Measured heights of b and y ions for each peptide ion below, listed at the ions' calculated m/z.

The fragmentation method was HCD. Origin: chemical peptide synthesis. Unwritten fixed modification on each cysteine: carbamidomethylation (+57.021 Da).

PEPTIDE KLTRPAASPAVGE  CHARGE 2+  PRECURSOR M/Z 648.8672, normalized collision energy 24
148.060;54 y1
205.082;112 y2
242.186;12 b2
304.150;99 y3
343.234;3 b3
375.187;3 y4
413.251;10 b8 2+
461.777;30 b9 2+
472.240;126 y5
497.296;431 b10 2+
499.335;33 b4
546.830;999 b11 2+
559.272;37 y6
575.341;252 b12 2+
630.309;3 y7
667.425;13 b6
738.462;47 b7
798.399;18 y9
825.494;104 b8
954.500;5 y10
993.584;131 b10
1055.548;27 y11
1092.652;62 b11
1149.674;6 b12
1168.632;21 y12

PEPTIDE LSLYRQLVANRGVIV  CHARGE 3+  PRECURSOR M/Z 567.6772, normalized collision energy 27
118.086;304 y1
201.123;275 b2
231.170;201 y2
381.219;82 b6 2+
437.761;140 b7 2+
487.295;39 b8 2+
612.880;74 y11 2+
633.372;16 b5
657.404;89 y6
657.886;44 b11 2+
686.396;77 b12 2+
694.412;405 y12 2+
728.441;544 y7
735.931;999 b13 2+
750.954;921 y13 2+
761.430;102 b6
792.473;827 b14 2+
794.470;962 y14 2+
827.510;164 y8
874.515;138 b7
973.583;28 b8

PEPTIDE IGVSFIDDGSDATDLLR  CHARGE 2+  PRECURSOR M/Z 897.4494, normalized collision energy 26
171.113;88 b2
175.119;84 y1
270.181;95 b3
357.213;100 b4
504.282;206 b5
617.362;142 y5
617.366;142 b6
645.812;85 y12 2+
688.399;89 y6
803.426;80 y7
947.479;285 y9
1062.506;262 y10
1177.533;999 y11
1177.537;999 b12
1290.617;573 y12
1437.686;299 y13
1524.718;202 y14

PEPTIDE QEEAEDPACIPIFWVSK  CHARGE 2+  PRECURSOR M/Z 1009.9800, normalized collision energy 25
147.113;33 y1
234.145;230 y2
258.108;211 b2
333.213;223 y3
387.151;188 b3
458.188;135 b4
519.293;265 y4
587.231;183 b5
659.355;181 y11 2+
666.361;227 y5
702.258;435 b6
716.868;55 y12 2+
779.445;18 y6
781.390;12 y13 2+
799.310;7 b7
816.908;12 y14 2+
870.348;85 b8
876.498;999 y7
881.429;36 y15 2+
945.951;4 y16 2+
989.582;189 y8
1030.378;80 b9
1143.462;198 b10
1149.613;163 y9
1220.650;63 y10
1240.515;6 b11
1317.702;951 y11
1353.599;36 b12
1432.729;313 y12
1500.667;35 b13
1561.772;108 y13
1632.809;82 y14
1686.747;20 b14
1761.852;37 y15
1785.815;8 b15
1872.847;4 b16